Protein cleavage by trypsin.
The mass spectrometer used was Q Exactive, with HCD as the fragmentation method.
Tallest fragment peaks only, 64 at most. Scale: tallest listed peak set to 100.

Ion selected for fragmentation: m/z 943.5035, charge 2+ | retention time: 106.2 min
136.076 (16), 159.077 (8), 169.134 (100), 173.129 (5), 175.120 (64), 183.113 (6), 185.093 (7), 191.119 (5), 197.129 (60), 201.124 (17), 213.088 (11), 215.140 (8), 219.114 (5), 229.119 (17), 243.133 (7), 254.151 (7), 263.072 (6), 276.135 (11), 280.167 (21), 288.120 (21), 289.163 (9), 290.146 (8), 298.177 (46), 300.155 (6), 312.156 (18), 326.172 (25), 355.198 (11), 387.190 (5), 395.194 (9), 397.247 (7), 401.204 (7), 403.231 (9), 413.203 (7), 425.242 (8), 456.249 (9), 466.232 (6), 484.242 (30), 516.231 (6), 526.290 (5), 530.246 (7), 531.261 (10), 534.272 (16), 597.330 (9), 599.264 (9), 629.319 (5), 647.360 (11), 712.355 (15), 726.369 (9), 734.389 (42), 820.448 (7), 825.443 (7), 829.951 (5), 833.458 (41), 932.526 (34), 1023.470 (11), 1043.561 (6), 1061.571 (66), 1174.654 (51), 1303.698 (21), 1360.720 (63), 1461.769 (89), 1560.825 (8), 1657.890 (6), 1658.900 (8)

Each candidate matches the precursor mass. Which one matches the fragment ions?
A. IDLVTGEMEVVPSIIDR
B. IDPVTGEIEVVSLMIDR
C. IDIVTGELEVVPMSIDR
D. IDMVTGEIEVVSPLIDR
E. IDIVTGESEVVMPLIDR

B, sequence IDPVTGEIEVVSLMIDR. The matched b and y ions number 5 for A, 21 for B, 5 for C, 5 for D and 5 for E.

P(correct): 99%
Peak labels: int TG (159.08), int PV-CO (169.13), y1 (175.12), int DP-CO (185.09), int PV (197.13), a2 (201.12), int DP (213.09), int EI-CO (215.14), b2 (229.12), int EI (243.13), int TGE (288.12), y2 (290.15), a3 (298.18), int GEI (300.16), int DPV (312.16), b3 (326.17), int PVTG (355.20), int VTGE (387.19), a4 (397.25), int TGEI (401.20), y3 (403.23), int DPVT (413.20), b4 (425.24), int PVTGE (484.24), b5 (526.29), y4 (534.27), int PVTGEI (597.33), y5 (647.36), b7 (712.36), y6 (734.39), y15-H2O^2 (820.45), b8 (825.44), y7 (833.46), y8 (932.53), y9-H2O (1043.56), y9 (1061.57), y10 (1174.65), y11 (1303.70), y12 (1360.72), y13 (1461.77), y14 (1560.83), y15 (1657.89), y15 isotope (1658.90)